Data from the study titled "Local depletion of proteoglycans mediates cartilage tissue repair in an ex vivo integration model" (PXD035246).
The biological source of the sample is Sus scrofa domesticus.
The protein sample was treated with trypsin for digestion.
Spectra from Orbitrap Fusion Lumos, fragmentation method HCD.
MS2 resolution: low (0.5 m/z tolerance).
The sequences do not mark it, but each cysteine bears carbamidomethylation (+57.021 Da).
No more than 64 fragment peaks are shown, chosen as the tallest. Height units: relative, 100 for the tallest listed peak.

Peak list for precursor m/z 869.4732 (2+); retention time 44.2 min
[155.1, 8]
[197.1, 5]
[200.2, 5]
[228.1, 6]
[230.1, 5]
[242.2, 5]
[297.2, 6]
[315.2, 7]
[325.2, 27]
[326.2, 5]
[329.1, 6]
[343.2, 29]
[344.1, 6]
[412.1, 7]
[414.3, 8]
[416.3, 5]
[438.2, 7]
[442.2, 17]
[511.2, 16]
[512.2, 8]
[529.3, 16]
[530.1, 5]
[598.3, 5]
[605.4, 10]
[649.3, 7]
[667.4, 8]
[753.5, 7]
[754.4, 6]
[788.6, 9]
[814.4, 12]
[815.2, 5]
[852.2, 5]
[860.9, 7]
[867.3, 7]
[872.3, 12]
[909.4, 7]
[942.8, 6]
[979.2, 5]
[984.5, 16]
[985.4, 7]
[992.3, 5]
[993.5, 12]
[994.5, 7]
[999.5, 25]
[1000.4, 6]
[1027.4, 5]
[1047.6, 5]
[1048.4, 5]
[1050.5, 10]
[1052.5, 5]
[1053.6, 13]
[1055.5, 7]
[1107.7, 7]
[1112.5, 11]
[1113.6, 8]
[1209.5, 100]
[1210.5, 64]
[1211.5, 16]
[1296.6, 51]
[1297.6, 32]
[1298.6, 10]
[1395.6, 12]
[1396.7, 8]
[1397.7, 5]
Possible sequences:
1. LTQVSPGALGPAQELEK, confident
Mods: none; Precursor error: +0.6 ppm; Matched intensity: 65%; Backbone bonds with an ion: 8 of 16; Residues whose order the peaks leave open: L1-Q3, P11-K17
Labelled peaks: {"1209.5": "y12", "1210.5": "y12 iso1", "1296.6": "y13", "1297.6": "y13 iso1", "343.2": "b3", "325.2": "b3-H2O", "442.2": "b4", "984.5": "y9", "511.2": "b5-H2O", "529.3": "b5", "814.4": "y7", "993.5": "a11", "1395.6": "y14", "1112.5": "y11", "605.4": "y12^2", "414.3": "a4", "1113.6": "y11 iso1", "1396.7": "y14 iso1", "315.2": "a3", "985.4": "y9 iso1", "1055.5": "y10", "867.3": "b9", "754.4": "b8", "530.1": "b5 iso1", "197.1": "b2-H2O", "598.3": "a6", "815.2": "y7 iso1"}